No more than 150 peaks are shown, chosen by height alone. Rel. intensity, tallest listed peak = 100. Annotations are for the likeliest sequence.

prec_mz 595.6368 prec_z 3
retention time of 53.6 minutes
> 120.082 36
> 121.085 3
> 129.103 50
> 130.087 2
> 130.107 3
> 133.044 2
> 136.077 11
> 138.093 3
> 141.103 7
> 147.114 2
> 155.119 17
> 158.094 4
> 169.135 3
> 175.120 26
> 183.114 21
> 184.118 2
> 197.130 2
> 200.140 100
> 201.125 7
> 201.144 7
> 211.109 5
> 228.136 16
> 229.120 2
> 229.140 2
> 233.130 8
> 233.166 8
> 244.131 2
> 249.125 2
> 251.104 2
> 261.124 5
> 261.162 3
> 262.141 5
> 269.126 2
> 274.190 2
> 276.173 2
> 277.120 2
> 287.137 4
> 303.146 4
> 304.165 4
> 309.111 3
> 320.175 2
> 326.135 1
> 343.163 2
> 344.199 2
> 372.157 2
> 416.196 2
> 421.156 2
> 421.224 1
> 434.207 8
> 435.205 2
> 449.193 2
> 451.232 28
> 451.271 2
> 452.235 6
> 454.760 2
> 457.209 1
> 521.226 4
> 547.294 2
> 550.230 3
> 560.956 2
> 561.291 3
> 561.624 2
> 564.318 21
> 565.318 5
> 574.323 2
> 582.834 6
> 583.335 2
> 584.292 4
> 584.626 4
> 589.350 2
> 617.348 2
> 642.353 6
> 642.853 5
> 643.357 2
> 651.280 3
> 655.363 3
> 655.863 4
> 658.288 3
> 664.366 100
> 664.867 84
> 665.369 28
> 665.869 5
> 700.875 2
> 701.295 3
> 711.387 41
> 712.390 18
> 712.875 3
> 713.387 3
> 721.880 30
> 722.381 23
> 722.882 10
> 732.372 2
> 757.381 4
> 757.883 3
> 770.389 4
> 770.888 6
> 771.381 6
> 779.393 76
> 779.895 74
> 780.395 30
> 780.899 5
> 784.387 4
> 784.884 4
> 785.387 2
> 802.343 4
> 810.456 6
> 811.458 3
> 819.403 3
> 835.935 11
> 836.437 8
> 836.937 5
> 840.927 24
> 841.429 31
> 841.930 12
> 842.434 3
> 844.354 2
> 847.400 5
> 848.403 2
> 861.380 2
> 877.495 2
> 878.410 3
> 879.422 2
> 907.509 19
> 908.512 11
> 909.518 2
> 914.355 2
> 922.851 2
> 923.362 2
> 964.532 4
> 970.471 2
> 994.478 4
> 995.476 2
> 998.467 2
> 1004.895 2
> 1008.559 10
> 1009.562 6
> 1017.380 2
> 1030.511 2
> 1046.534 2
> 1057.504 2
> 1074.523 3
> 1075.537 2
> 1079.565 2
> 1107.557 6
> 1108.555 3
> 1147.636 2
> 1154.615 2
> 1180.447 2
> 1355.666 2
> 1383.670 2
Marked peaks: 120.082 immonium F; 121.085 immonium F isotope; 136.077 immonium Y; 158.094 y1-NH3; 169.135 int. PV-CO; 175.120 y1; 197.130 int. PV; 200.140 a2; 201.125 int. LD-CO; 201.144 a2 isotope; 211.109 b2-NH3; 228.136 b2; 229.120 int. LD; 229.140 b2 isotope; 233.166 int. FI-CO; 249.125 int. FE-CO; 261.162 int. FI; 277.120 int. FE; 287.137 y2-NH3; 304.165 y2; 320.175 int. YR; 326.135 b3-NH3; 343.163 b3; 344.199 int. PVF; 421.224 int. YRT; 434.207 y3-NH3; 451.232 y3; 452.235 y3 isotope; 547.294 y4-NH3; 550.230 int. DDYR; 564.318 y4; 565.318 y4 isotope; 574.323 y9-NH3++; 582.834 y9++; 583.335 y9++ isotope; 655.363 y10-H2O++; 655.863 y10-H2O++ isotope; 664.366 y10++; 664.867 y10++ isotope; 665.369 y10++ 2nd isotope; 665.869 y10++ 3rd isotope; 711.387 y5; 712.390 y5 isotope; 712.875 y11-H2O++; 713.387 y5 2nd isotope; 721.880 y11++; 722.381 y11++ isotope; 722.882 y11++ 2nd isotope; 732.372 b12-H2O++; 770.389 y12-H2O++; 770.888 y12-H2O++ isotope; 779.393 y12++; 779.895 y12++ isotope; 780.395 y12++ 2nd isotope; 780.899 y12++ 3rd isotope; 810.456 y6; 811.458 y6 isotope; 835.935 y13++; 836.437 y13++ isotope; 836.937 y13++ 2nd isotope; 861.380 b7-NH3; 878.410 b7; 907.509 y7; 908.512 y7 isotope; 909.518 y7 2nd isotope; 1008.559 y8; 1009.562 y8 isotope; 1046.534 a9; 1057.504 b9-NH3; 1074.523 b9; 1147.636 y9-NH3
Call: NLDDYRTPVFIFER
Reliability: 0.99
Mods: none
Calculated monoisotopic mass: 1783.8893 Da
Error: -0.4 ppm
Share of listed intensity explained: 73%
Bond coverage: 13 of 13
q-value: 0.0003
Termini: one end was not made by the enzyme

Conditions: Digestion enzyme: trypsin. Run on Orbitrap Exploris 480, fragmented with HCD.